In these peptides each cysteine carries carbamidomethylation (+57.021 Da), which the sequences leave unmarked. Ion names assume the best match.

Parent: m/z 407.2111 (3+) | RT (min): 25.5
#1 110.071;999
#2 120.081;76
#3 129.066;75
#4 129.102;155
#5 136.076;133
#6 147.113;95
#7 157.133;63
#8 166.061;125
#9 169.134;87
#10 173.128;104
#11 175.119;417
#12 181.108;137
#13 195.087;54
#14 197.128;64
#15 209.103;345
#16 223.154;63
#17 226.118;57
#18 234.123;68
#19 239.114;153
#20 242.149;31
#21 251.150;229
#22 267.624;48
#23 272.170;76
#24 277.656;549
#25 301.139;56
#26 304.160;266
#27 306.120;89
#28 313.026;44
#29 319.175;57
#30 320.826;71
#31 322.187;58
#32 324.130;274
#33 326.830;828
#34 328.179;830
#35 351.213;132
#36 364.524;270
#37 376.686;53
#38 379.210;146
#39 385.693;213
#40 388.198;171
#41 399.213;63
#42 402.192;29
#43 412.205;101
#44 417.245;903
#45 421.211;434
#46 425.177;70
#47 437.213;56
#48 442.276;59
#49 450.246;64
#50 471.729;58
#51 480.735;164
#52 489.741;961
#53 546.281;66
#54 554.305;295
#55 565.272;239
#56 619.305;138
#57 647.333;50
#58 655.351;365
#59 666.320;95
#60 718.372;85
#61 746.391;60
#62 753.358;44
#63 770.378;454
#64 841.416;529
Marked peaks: 110.071 = immonium H; 489.741 = y8++; 417.245 = y3; 328.179 = y5++; 326.830 = y8+++; 277.656 = y4++; 841.416 = y7; 770.378 = y6; 421.211 = y7++; 175.119 = y1; 655.351 = y5; 209.103 = internal-HA; 554.305 = y4; 324.130 = internal-HAN(deam); 364.524 = y9+++; 304.160 = y2; 565.272 = b6; 251.150 = internal-IH; 385.693 = y6++; 480.735 = y8-H2O++; 239.114 = internal-TH; 379.210 = b4; 181.108 = internal-HA-CO; 351.213 = a4; 412.205 = y7-H2O++; 666.320 = b7; 129.066 = b2; 425.177 = internal-HAN(deam)T; 546.281 = y9++; 450.246 = b5; 223.154 = internal-IH-CO; 322.187 = internal-AIH; 319.175 = y5-H2O++; 437.213 = internal-IHAN(deam); 376.686 = y6-H2O++; 753.358 = y6-NH3; 242.149 = b3; 402.192 = b8++
ID: GAIHAN(deam)THLER, probability 99%
Elemental formula: C51H82N18O17
Monoisotopic mass: 1218.6105 Da
Precursor error: +0.8 ppm
Backbone bonds with an ion: 9 of 10
Protein match: Ret finger protein-like 4B (RFPL4B, Q6ZWI9)
Protein positions: 187-197
Order taken from the database: G1-A2

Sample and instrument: This sample is of Homo sapiens origin. The fragmentation method was HCD.